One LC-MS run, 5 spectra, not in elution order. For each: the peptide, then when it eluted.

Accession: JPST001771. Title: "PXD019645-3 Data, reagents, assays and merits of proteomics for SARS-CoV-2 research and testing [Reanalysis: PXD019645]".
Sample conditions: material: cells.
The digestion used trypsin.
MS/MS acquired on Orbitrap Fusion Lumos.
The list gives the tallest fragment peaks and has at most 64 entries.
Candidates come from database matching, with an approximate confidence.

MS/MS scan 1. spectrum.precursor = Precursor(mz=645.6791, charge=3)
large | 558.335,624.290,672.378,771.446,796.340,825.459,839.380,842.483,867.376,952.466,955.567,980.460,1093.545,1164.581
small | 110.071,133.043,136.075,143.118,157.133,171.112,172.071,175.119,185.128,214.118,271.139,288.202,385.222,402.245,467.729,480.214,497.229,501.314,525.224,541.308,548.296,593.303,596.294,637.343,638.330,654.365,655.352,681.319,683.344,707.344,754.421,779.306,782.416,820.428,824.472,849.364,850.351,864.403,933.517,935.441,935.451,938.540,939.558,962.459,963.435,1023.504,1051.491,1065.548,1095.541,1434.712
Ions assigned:
175.12,y1+
288.20,y2+
402.25,y3+
501.31,y4+
558.34,y5+
672.38,y6+
771.45,y7+
842.48,y8+
955.57,y9+
525.22,b5+
624.29,b6+
681.32,b7+
796.34,b8+
867.38,b9+
980.46,b10+
1093.55,b11+
1164.58,b12+
1434.71,b15+
385.22,y3-NH3+
541.31,y5-NH3+
655.35,y6-NH3+
754.42,y7-NH3+
825.46,y8-NH3+
938.54,y9-NH3+
849.36,b9-H2O+
133.04,a1+
497.23,a5+
596.29,a6+
839.38,a9+
952.47,a10+
1065.55,a11+
143.12,int GL-CO
157.13,int AI-CO
171.11,int GL
172.07,int NG
185.13,int AI
214.12,int VN
271.14,int VNG
110.07,imm. H
Leading candidate: C[+57.0215]GGLHVGDAILAVNGVNLR (confidence 0.99)
tR = 12.3 min

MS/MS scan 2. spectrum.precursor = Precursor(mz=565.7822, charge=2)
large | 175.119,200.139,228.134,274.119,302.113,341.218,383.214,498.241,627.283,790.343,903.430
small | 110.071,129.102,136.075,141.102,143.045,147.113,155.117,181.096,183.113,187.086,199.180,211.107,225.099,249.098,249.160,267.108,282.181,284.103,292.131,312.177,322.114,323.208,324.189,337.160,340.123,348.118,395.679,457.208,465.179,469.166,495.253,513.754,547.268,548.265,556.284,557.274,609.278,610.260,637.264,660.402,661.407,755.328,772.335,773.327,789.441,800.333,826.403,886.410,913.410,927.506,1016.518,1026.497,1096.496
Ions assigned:
175.12,y1+
312.18,y2+
383.21,y3+
498.24,y4+
627.28,y5+
790.34,y6+
395.68,y6++
903.43,y7+
1016.52,y8+
228.13,b2+
341.22,b3+
609.28,y5-H2O+
610.26,y5-NH3+
772.34,y6-H2O+
886.41,y7-NH3+
211.11,b2-NH3+
323.21,b3-H2O+
324.19,b3-NH3+
200.14,a2+
557.27,precursor-NH3++
110.07,imm. H
136.08,imm. Y
Leading candidate: NLLYEDAHR (confidence 0.99)
tR = 5.7 min

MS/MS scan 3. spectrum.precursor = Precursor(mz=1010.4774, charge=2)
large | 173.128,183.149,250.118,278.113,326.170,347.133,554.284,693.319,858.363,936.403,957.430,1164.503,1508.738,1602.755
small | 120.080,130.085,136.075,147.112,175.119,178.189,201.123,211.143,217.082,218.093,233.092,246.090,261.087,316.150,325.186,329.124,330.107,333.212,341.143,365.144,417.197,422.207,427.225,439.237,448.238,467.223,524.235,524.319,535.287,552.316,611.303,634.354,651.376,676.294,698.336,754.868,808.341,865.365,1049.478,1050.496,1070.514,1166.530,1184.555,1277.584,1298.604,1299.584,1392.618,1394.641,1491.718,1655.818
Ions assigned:
147.11,y1+
333.21,y3+
448.24,y4+
611.30,y5+
698.34,y6+
858.36,y7+
957.43,y8+
1070.51,y9+
1184.56,y10+
1298.60,y11+
1508.74,y13+
754.87,y13++
1655.82,y14+
278.11,b2+
365.14,b3+
130.09,y1-NH3+
1394.64,y12-NH3+
1491.72,y13-NH3+
261.09,b2-NH3+
347.13,b3-H2O+
1392.62,b12-NH3+
250.12,a2+
325.19,int PLN
651.38,int PLNNLV
120.08,imm. F
136.08,imm. Y
Leading candidate: NYSFPLNNLVC[+57.0215]SYDSVK (confidence 0.99)
tR = 14.3 min

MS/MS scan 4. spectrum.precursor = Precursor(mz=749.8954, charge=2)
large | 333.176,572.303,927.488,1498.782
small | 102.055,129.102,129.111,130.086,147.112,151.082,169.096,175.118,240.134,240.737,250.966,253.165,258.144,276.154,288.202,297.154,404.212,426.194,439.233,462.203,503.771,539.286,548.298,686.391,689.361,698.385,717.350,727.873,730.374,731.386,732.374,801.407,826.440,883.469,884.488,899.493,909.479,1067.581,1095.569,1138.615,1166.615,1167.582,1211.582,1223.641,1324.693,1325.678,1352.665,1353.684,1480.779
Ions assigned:
147.11,y1+
276.15,y2+
333.18,y3+
404.21,y4+
572.30,y6+
730.37,y8+
801.41,y9+
698.39,b6+
826.44,b8+
927.49,b9+
1095.57,b11+
548.30,b11++
1166.62,b12+
1223.64,b13+
1352.67,b14+
129.10,y1-H2O+
130.09,y1-NH3+
258.14,y2-H2O+
1211.58,y13-H2O+
253.17,b2-NH3+
439.23,b4-NH3+
909.48,b9-H2O+
503.77,b10-H2O++
539.29,b11-H2O++
899.49,a9+
1067.58,a11+
1138.62,a12+
1498.78,precursor+
240.13,int PAA
297.15,int PAAG
426.19,int PAAGE
102.06,imm. E
Leading candidate: LREGLEAGTPAAGEK (confidence 0.99)
tR = 5.0 min

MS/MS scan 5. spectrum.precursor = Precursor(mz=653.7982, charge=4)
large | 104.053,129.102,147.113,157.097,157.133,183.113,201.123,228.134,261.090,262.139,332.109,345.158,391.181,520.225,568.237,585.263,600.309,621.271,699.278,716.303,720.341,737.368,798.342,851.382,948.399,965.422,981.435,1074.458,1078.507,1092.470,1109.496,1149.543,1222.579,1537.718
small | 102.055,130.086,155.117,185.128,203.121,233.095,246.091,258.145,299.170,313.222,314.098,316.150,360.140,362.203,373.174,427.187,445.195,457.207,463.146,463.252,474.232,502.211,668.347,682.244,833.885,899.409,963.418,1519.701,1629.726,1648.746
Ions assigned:
147.11,y1+
362.20,y3+
463.25,y4+
600.31,y5+
737.37,y6+
981.44,y8+
1109.50,y9+
1222.58,y10+
1537.72,y13+
833.89,y14++
899.41,y15++
457.21,b4+
585.26,b5+
716.30,b6+
129.10,y1-H2O+
130.09,y1-NH3+
258.15,y2-NH3+
720.34,y6-NH3+
963.42,y8-H2O+
1092.47,y9-NH3+
1519.70,y13-H2O+
1648.75,y14-H2O+
568.24,b5-NH3+
699.28,b6-NH3+
798.34,b7-NH3+
201.12,a2+
314.10,int ESD-H2O
316.15,int SDI
332.11,int ESD
445.20,int ESDI
463.15,int MESD
102.06,imm. E
104.05,imm. M
Leading candidate: LDNNQMVMESDILQEDHHTSQK (confidence 0.98)
tR = 8.8 min